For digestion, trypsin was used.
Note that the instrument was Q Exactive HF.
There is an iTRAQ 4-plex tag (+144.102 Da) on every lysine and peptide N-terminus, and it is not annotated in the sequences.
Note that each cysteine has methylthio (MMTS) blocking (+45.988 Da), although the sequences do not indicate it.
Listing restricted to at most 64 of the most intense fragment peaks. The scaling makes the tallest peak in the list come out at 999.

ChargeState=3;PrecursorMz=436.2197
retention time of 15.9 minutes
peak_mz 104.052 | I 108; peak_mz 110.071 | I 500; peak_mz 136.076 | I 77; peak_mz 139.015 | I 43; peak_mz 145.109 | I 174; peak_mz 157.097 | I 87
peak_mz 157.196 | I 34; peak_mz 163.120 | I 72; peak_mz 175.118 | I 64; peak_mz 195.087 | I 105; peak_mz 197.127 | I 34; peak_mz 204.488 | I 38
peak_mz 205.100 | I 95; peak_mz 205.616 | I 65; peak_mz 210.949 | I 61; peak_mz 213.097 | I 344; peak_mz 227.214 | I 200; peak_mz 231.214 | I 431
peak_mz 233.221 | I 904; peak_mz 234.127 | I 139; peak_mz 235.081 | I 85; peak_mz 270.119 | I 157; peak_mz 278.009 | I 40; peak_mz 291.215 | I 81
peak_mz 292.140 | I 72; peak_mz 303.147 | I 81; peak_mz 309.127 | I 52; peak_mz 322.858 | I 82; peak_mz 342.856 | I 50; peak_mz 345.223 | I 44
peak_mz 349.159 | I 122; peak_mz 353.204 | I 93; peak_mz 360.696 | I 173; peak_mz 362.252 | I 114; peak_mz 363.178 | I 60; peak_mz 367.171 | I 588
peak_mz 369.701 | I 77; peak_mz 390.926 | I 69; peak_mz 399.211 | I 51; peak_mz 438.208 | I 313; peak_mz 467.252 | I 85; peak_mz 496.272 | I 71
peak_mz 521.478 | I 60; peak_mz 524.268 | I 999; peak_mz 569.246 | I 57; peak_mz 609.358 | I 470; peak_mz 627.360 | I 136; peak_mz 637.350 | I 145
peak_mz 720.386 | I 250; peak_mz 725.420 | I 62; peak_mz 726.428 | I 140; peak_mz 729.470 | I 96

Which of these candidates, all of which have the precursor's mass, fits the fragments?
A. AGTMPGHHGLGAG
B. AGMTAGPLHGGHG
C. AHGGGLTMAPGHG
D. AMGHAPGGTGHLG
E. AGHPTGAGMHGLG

It is C, AHGGGLTMAPGHG. In terms of matched b and y ions, the counts are 0 for A, 2 for B, 12 for C, 0 for D and 1 for E.

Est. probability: 0.99
Peak annotations: 104.052: Imm-M | 110.071: Imm-H | 145.109: tag ion | 195.087: y2-H2O | 205.616: b3 2+ | 213.097: y2 | 234.127: b4 2+ | 270.119: y3 | 292.140: int(PGH) | 309.127: int(HGGG) | 349.159: y4-H2O | 353.204: b2 | 360.696: b7-H2O 2+ | 363.178: int(APGH) | 367.171: y4 | 369.701: b7 2+ | 438.208: y5 | 467.252: b4 | 496.272: a5 | 524.268: b5 | 569.246: y6 | 609.358: a6 | 637.350: b6 | 720.386: b7-H2O